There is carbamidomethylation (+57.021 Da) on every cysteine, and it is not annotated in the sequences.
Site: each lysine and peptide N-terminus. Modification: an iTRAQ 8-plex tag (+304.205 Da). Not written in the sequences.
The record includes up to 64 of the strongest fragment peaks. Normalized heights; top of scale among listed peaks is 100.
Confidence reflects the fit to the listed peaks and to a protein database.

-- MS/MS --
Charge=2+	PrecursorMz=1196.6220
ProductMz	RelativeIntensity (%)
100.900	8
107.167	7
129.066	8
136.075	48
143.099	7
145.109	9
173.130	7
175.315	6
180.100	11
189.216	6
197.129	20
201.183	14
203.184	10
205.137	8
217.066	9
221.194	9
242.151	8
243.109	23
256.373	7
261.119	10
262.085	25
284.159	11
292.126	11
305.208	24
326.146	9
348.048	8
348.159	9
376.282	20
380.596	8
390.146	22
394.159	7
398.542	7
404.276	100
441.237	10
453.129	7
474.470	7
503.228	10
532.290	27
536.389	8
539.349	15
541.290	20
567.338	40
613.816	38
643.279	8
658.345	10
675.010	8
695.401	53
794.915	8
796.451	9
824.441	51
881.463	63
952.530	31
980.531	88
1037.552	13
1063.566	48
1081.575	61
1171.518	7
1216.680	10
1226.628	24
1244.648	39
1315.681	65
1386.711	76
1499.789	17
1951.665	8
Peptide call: VYQEGVTYAAITSLM[+15.9949]NQIA 0.99
Modifications: oxidation on M15 | Elemental formula: C99[13C]7H170N25[15N]O34S | Error: -0.2 ppm | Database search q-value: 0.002 | Protein: Eukaryotic translation initiation factor 3 subunit K (PTTT1_LOCUS47683, A0A8J9X6L1) | Species: Phaeodactylum tricornutum | Order not fixed by the main ion series: T12-A19
Identified fragments:
b1	404.276
b6	980.531
b10	1386.711
b9	1315.681
b5	881.463
b7	1081.575
b3	695.401
b4	824.441
immonium Y	136.075
b7-H2O	1063.566
b2	567.338
b8	1244.648
a6	952.530
int. M[+15.9949]N	262.085
b8-H2O	1226.628
int. NQ	243.109
a1	376.282
b11	1499.789
a2	539.349
int. YQ	292.126
int. LM[+15.9949]NQ	503.228
a4	796.451
int. SLM[+15.9949]	348.159
int. QI	242.151

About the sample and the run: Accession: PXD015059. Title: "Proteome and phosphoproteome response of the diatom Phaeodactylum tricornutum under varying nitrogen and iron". Organism(s): Phaeodactylum tricornutum. Conditions of this sample: material: cells. Protease: trypsin. MS instrument: LTQ Orbitrap Velos.